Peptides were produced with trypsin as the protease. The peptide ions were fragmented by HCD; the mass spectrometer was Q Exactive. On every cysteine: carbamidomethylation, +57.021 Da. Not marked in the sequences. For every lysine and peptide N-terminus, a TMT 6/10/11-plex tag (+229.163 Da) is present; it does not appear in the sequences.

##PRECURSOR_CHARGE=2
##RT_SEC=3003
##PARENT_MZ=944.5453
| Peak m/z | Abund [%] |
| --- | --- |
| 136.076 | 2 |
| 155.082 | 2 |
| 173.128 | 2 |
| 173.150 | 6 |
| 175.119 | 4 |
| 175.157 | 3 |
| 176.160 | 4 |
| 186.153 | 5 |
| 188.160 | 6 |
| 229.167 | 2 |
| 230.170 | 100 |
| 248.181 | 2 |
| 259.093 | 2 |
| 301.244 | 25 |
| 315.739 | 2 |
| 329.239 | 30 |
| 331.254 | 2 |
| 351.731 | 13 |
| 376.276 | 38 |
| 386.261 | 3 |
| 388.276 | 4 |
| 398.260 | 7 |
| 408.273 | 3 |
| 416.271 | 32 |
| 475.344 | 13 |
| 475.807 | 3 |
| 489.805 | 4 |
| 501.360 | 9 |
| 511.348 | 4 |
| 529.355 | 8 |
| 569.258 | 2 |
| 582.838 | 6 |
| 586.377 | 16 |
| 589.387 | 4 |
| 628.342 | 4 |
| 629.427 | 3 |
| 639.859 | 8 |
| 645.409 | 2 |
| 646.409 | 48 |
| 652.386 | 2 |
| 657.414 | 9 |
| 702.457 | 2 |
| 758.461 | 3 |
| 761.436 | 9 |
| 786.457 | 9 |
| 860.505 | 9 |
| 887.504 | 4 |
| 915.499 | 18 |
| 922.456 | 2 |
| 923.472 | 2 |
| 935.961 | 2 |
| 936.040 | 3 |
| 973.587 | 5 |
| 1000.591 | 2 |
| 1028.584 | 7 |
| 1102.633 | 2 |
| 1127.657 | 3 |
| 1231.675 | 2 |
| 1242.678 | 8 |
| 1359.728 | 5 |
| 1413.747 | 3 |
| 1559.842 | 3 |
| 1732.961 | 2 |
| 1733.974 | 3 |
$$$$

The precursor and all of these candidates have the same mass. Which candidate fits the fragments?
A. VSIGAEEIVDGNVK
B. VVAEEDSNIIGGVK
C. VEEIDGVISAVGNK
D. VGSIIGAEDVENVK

A - VSIGAEEIVDGNVK. Matched b and y ions: 22 for A, 6 for B, 5 for C and 8 for D.

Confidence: confident
Fragment annotation: y1 at 376.276, y2 at 475.344, y3 at 589.387, y4 at 646.409, y5 at 761.436, y6 at 860.505, y7 at 973.587, y8 at 1102.633, y9 at 1231.675, y11 at 1359.728, y13 at 1559.842, b1 at 329.239, b2 at 416.271, b3 at 529.355, b4 at 586.377, b5 at 657.414, b6 at 786.457, b7 at 915.499, b8 at 1028.584, b9 at 1127.657, b10 at 1242.678, b12 at 1413.747, b2-H2O at 398.260, b3-H2O at 511.348, a1 at 301.244, a2 at 388.276, a3 at 501.360, a6 at 758.461, a7 at 887.504, a8 at 1000.591, int(EE) at 259.093, cleaved tag at 230.170